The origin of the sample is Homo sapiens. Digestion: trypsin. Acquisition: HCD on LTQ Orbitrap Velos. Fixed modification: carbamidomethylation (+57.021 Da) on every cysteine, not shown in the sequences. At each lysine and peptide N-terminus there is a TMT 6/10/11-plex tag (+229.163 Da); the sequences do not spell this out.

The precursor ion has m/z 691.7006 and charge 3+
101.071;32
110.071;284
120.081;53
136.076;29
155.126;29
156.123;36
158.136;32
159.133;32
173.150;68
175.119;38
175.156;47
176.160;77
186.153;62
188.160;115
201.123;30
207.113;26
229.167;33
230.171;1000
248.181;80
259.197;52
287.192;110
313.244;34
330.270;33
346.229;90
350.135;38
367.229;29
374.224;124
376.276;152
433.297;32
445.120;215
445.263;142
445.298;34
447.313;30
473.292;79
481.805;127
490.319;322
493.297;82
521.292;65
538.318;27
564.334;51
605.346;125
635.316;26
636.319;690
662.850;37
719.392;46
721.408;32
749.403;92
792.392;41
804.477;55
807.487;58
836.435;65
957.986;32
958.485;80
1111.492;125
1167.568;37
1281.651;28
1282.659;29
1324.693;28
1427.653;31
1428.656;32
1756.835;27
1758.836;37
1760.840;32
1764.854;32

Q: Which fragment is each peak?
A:
y1	376.28
y2	490.32
y3	605.35
y4²⁺	481.81
y7	1324.69
y7²⁺	662.85
y8²⁺	719.39
b1	287.19
b2	374.22
b3	521.29
b4	636.32
b5	749.40
b6	836.44
b8	1111.49
b10²⁺	792.39
y2-NH3	473.29
a1	259.20
a2	346.23
a3	493.30
a5	721.41
int(IS)	201.12
int(SFD)	350.14
immonium F	120.08
tag ion	230.17

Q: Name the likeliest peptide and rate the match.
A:
* GSFDISCDKDNK [firm]

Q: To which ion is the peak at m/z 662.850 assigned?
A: The signal at m/z 662.850 corresponds to y7²⁺, namely the last 7 residues (SCDKDNK), charge 2+.